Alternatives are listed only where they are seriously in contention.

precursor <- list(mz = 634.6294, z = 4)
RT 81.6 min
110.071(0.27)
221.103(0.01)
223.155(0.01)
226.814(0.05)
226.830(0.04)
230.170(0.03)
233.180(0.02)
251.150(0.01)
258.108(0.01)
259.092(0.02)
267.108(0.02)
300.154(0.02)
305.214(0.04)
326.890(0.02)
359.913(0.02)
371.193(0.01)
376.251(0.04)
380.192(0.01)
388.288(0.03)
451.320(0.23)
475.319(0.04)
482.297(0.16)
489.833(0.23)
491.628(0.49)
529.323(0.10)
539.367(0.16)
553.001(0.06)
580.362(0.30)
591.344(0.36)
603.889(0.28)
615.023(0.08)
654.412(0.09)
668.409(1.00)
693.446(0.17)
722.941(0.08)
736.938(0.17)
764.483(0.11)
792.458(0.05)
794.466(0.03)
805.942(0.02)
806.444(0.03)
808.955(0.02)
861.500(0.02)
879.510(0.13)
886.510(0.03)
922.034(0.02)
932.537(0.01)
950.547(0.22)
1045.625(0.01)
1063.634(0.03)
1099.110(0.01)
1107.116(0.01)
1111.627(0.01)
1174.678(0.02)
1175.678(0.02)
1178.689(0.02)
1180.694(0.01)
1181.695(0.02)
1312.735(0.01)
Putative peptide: (+304.21)-AVAK(+304.21)VEEHIADALEK(+304.21) (confidence 0.99)
Molecular formula: C95[13C]21H194N22[15N]6O33; Calculated mass: 2534.4890 Da; Precursor error: -0.2 ppm; Share of listed intensity explained: 85%; Backbone bonds with an ion: 13 of 14; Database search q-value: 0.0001
Ions assigned:
110.071 → imm(H)
223.155 → internal-HI-28
251.150 → internal-HI
258.108 → internal-ADA
259.092 → internal-EE
267.108 → internal-EH
300.154 → internal-IAD
305.214 → tag ion
371.193 → internal-IADA
376.251 → b1
380.192 → internal-EHI
451.320 → y1
475.319 → b2
489.833 → b4^2
491.628 → b8^3
529.323 → b9^3
539.367 → b5^2
553.001 → b10^3
580.362 → y2
591.344 → b11^3
603.889 → b6^2
615.023 → b12^3
668.409 → b7^2
693.446 → y3
736.938 → b8^2
764.483 → y4
861.500 → y5-18
879.510 → y5
886.510 → b11^2
922.034 → b12^2
932.537 → y6-18
950.547 → y6
1045.625 → y7-18
1063.634 → y7

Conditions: The sample was digested using trypsin. For these measurements the instrument was Orbitrap Fusion Lumos.